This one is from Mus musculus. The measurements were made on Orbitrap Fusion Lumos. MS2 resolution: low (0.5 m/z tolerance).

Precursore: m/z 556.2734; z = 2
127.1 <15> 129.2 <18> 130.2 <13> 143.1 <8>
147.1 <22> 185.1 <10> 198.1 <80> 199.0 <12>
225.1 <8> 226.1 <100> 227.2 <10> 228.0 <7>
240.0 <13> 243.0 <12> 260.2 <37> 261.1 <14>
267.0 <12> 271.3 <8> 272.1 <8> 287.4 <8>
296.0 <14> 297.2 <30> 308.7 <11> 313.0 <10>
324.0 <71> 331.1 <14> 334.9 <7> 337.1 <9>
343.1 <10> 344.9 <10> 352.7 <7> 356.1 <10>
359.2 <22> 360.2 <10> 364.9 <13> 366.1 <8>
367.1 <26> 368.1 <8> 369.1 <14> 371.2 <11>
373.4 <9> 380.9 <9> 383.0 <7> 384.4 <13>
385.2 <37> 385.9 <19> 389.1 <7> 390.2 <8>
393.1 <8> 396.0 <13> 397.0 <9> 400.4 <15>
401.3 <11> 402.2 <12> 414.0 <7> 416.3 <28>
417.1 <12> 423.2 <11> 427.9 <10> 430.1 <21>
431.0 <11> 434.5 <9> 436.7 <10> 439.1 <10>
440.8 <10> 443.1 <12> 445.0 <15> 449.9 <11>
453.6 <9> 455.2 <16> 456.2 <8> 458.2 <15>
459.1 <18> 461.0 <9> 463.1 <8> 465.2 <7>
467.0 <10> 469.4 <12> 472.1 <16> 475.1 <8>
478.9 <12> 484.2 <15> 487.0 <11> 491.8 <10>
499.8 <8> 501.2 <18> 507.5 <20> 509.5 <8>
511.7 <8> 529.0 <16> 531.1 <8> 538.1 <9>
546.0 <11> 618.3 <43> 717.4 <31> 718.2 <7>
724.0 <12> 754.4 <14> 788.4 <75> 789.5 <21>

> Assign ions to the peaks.
  147.1 y(1)
  260.2 y(2)
  416.3 y(4)
  618.3 y(6)
  717.4 y(7)
  788.4 y(8)
  225.1 b(2)
  324.0 b(3)
  127.1 b(2)-H3PO4
  226.1 b(3)-H3PO4
  297.2 b(4)-H3PO4
  754.4 b(9)-H3PO4
  296.0 a(3)
  367.1 a(4)
  359.2 y(3) or y(7)(2+)
  789.5 y(8) 13C

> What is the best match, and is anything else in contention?
S(ph)GVAVSDGVIK (99%)

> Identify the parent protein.
Cofilin-1 (Cfl1, P18760), residues 3 to 13.